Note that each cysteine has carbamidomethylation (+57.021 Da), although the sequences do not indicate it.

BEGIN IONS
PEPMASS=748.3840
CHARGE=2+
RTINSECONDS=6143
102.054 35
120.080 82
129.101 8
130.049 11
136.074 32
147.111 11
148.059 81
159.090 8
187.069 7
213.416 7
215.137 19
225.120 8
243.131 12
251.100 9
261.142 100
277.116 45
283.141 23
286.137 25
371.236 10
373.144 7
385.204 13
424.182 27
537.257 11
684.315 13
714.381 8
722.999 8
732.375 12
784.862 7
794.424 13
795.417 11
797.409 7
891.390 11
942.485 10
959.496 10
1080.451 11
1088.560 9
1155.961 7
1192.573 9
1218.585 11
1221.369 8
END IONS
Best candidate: VGEVLNSIFFELE 0.99
Elemental formula: C70H106N14O22
Error: -4.8 ppm
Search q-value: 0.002
From protein: Angiotensinogen (AGT, P01019)
Residues: 412-424
Protein's organism: Homo sapiens
Peak annotations:
- immonium E, 102.054
- immonium F, 120.080
- a2, 129.101
- y1-H2O, 130.049
- y1, 148.059
- internal GE, 187.069
- y2-H2O, 243.131
- y2, 261.142
- internal FE, 277.116
- b3, 286.137
- b4, 385.204
- internal FFE, 424.182
- y5, 684.315
- b8-NH3, 795.417
- b9-NH3, 942.485
- b10-H2O, 1088.560
- b11-NH3, 1218.585

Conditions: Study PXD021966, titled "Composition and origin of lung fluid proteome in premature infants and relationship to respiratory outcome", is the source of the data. Taxon: Homo sapiens. Recorded for this sample: material: tracheal aspirate; clinical group: intubated premature infant with lung injury. The protease here was trypsin. Spectra were acquired by HCD fragmentation; the instrument was Q Exactive.